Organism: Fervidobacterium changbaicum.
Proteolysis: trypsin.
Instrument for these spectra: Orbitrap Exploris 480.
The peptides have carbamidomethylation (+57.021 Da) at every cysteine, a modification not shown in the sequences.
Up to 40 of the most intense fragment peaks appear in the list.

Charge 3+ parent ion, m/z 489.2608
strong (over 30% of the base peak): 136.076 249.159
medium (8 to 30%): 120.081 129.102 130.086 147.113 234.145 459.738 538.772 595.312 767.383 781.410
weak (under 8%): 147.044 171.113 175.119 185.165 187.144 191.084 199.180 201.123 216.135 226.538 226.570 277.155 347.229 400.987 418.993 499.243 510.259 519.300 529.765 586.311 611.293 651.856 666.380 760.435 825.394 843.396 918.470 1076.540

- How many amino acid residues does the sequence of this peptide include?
  The peptide is 13 residues long.

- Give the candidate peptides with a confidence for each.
  YLIGTHDFTALSK - confident, 99%

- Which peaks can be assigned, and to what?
  120.081 [immonium F], 129.102 [y1-18], 130.086 [y1-17], 136.076 [immonium Y], 147.113 [y1], 171.113 [int IG], 201.123 [y4-17^2], 216.135 [y2-18], 234.145 [y2], 249.159 [a2], 277.155 [b2], 347.229 [y3], 459.738 [y8^2], 510.259 [y9^2], 529.765 [y10-18^2], 538.772 [y10^2], 586.311 [y11-18^2], 595.312 [y11^2], 651.856 [y12^2], 666.380 [y6], 781.410 [y7], 918.470 [y8], 1076.540 [y10]

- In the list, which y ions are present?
  y1, y2, y3, y6, y7, y8, y9, y10, y11 and y12.

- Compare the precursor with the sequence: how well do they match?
  The m/z calculates to 489.2610, so the error is -0.5 ppm.

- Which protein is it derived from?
  tRNA pseudouridine synthase A (truA, A0ABX5QPR5), residues 147 to 159.

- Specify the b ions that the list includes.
  b2.